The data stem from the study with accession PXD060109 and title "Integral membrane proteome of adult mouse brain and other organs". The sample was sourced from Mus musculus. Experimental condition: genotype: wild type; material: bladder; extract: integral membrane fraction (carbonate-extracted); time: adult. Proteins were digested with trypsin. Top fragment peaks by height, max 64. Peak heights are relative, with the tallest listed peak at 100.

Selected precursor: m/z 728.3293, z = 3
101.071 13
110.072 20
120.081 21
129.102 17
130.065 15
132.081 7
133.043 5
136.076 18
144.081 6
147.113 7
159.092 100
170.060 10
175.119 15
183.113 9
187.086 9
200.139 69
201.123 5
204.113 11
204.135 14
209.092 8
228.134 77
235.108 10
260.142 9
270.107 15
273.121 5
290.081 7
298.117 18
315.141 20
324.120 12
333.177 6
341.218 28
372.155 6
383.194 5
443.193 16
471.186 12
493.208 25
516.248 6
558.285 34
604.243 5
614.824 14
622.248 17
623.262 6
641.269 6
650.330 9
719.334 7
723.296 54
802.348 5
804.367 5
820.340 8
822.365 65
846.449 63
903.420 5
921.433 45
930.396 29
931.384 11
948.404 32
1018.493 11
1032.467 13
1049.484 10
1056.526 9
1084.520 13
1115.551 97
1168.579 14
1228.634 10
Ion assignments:
immonium W: 159.092
int(QV): 228.134
int(QV-CO): 200.139
y7: 822.365
y6: 723.296
y8: 921.433
b9: 948.404
b9-H2O: 930.396
y4: 493.208
immonium F: 120.081
y5: 622.248
y1-H2O: 129.102
y2: 204.135
y9-NH3: 1032.467
a1: 101.071
b4-NH3: 471.186
b3-NH3: 324.120
b9-NH3: 931.384
int(FS): 235.108
y9: 1049.484
int(VT-H2O): 183.113
b8: 820.340
b2-NH3: 209.092
y1: 147.113
int(EC(+57.02)): 290.081
y3: 333.177
y9-H2O 2+: 516.248
y8-H2O: 903.420
y5-H2O: 604.243
int(VT): 201.123
int(SGQ): 273.121
immonium C(cam): 133.043
Best match: QPDFSTSGQWQVVTEC(+57.02)EGK (99%)
Mods: carbamidomethylation on C16
Elemental formula: C93H139N25O34S
Calculated mass: 2181.9637 Da
Intensity explained: 58%
Bonds covered: 11 of 18
Protein match: Flavin-containing monooxygenase 5 (Fmo5, P97872)
Location: 117-135
Organism: Mus musculus
Observed mass: 2181.966 Da
Order taken from the database: Q1-G8